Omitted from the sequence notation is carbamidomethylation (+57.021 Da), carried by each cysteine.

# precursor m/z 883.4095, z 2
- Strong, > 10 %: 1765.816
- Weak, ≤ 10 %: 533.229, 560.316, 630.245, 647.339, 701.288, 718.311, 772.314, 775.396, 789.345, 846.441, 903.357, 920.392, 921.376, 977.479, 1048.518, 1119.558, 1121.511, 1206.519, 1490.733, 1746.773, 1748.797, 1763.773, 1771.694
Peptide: FQEQNAAMAQSGSAIGR
Confidence: firm
Elemental formula: C72H116N24O26S
Mass error: -9.6 ppm
Bonds covered: 8 of 16
Precursor neutral mass: 1764.804 Da
Order taken from the database: F1-Q4, G12-R17
Peak identities:
1765.816	p
846.441	y9
775.396	y8
977.479	y10
647.339	y7
718.311	b6
789.345	b7
1119.558	y12
1048.518	y11
772.314	b7-NH3
533.229	b4
701.288	b6-NH3
560.316	y6
630.245	b5-NH3
903.357	b8-NH3
920.392	b8
1206.519	b11

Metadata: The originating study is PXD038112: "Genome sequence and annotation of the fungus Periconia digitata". Organism: Periconia digitata. Proteomic data were generated to support genome annotation of the fungus Periconia digitata, grown in several liquid media. Mycelium proteins were extracted sequentially with different buffers and analysed by LC-MS/MS. Experimental condition: strain: Y3 (CNCM I-4278); material: mycelium. The proteins underwent trypsin digestion. MS used: timsTOF Pro.